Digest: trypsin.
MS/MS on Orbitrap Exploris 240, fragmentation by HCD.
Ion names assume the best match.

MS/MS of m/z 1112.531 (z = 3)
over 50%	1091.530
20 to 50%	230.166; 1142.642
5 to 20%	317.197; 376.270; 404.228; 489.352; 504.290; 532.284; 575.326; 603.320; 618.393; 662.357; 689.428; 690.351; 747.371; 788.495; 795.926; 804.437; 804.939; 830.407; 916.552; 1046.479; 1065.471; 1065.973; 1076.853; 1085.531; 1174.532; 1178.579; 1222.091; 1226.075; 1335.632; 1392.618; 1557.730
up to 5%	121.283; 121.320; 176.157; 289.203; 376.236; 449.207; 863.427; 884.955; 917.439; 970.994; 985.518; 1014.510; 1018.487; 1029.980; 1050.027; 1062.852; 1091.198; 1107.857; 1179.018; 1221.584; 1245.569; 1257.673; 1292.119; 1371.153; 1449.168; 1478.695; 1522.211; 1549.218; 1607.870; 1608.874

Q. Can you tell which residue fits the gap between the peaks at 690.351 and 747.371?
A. Taking the difference yields 57.020, in agreement with glycine (G), residue mass 57.021.

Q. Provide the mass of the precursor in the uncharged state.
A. Applying (m/z − 1.00728) × 3 yields 3334.571 Da.

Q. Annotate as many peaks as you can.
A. 376.270 (y1), 489.352 (y2), 618.393 (y3), 689.428 (y4), 788.495 (y5), 916.552 (y6), 1142.642 (y8), 1257.673 (y9), 1607.870 (y12), 804.437 (y12++), 1221.584 (y20++), 317.197 (b1), 404.228 (b2), 532.284 (b3), 603.320 (b4), 690.351 (b5), 747.371 (b6), 795.926 (y12-NH3++), 830.407 (b7-CH4SO), 917.439 (b8-CH4SO), 1046.479 (b9-CH4SO), 1174.532 (b10-CH4SO), 1245.569 (b11-CH4SO), 289.203 (a1), 376.236 (a2), 504.290 (a3), 575.326 (a4), 662.357 (a5), 1091.198 (prec-CH4SO+++), 230.166 (cleaved tag), 804.939 (y12++ isotope), 1222.091 (y20++ isotope), 1608.874 (y12 isotope)

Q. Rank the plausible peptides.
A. (tmt)-SSQASGM(ox)SEQASATC(cam)PPRDPEQVAELK(tmt)
Certainty: 99%
Not ruled out: nothing close